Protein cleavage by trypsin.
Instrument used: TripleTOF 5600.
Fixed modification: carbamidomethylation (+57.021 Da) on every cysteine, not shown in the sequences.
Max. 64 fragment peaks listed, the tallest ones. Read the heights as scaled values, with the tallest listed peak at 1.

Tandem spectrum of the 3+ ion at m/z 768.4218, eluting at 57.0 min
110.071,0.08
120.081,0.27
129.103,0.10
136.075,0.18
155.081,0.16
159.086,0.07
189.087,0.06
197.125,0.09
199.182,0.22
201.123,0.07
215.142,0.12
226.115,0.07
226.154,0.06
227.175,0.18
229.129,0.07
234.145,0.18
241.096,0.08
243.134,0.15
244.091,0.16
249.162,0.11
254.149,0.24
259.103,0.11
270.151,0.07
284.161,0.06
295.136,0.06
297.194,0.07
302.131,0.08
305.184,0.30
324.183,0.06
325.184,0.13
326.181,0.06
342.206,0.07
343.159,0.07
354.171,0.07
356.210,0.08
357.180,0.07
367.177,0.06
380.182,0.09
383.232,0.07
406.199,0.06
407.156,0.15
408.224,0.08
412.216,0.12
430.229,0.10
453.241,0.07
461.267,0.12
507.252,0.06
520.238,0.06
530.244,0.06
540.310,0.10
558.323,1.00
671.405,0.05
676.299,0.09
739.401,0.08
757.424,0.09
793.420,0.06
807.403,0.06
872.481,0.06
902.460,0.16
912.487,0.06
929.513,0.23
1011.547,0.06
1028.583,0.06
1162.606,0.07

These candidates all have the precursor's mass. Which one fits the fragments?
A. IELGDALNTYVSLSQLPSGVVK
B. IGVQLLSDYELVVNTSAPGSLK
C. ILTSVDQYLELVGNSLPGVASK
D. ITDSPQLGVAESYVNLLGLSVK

Candidate C: ILTSVDQYLELVGNSLPGVASK. Compare the matched b and y ions: 1 for A, 1 for B, 11 for C and 1 for D.

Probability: 99%
Annotated peaks: {"234.145": "y2 +SK", "305.184": "y3 +A", "461.267": "y5 +GV", "558.323": "y6 +P", "671.405": "y7 +L", "872.481": "y9 +NS", "929.513": "y10 +G", "1028.583": "y11 +V", "227.175": "b2 +IL", "757.424": "b7", "1162.606": "b10 +YLE", "129.103": "y1-H2O", "540.310": "y6-H2O", "912.487": "y10-NH3", "1011.547": "y11-NH3", "739.401": "b7-H2O", "902.460": "b8-H2O", "199.182": "a2", "155.081": "int(PG)", "189.087": "int(TS)", "201.123": "int(SL)", "243.134": "int(LE)", "244.091": "int(DQ)", "254.149": "int(PGV)", "259.103": "int(GNS)", "325.184": "int(PGVA)", "343.159": "int(VDQ)", "406.199": "int(YLE)", "407.156": "int(DQY)", "520.238": "int(DQYL)", "136.075": "imm Y"}